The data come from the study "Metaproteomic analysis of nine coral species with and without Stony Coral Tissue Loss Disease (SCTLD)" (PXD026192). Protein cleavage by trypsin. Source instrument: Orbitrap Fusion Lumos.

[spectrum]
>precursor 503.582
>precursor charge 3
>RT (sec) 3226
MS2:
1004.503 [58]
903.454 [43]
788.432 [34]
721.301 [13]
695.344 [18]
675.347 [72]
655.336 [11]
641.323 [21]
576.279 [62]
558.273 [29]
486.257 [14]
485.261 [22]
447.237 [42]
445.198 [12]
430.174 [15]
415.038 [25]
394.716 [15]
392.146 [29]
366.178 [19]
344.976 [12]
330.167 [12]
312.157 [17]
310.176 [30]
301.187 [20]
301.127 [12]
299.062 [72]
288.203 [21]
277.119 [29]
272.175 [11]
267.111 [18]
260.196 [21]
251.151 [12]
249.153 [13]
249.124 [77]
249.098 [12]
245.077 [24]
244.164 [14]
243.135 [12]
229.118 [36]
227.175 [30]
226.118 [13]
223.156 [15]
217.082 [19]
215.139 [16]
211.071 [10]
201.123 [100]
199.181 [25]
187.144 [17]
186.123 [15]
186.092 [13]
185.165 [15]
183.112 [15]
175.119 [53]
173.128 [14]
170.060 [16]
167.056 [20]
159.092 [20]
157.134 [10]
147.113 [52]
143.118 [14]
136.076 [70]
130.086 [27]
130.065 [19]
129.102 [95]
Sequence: FEDLTDLVEHYK - firm, 99%
Modifications: none | Intensity explained: 48% | Bond coverage: 10 of 11 | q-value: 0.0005 | Neutral mass: 1507.724 Da
Marked peaks: 129.102 [y1-H2O] | 130.086 [y1-NH3] | 136.076 [imm Y] | 147.113 [y1] | 249.124 [a2] | 277.119 [b2] | 310.176 [y2] | 312.157 [internal DLT-H2O] | 330.167 [internal DLT] | 366.178 [internal VEH] | 392.146 [b3] | 394.716 [y6++] | 430.174 [internal EHY] | 447.237 [y3] | 558.273 [y4-H2O] | 576.279 [y4] | 675.347 [y5] | 721.301 [b6] | 788.432 [y6] | 903.454 [y7] | 1004.503 [y8]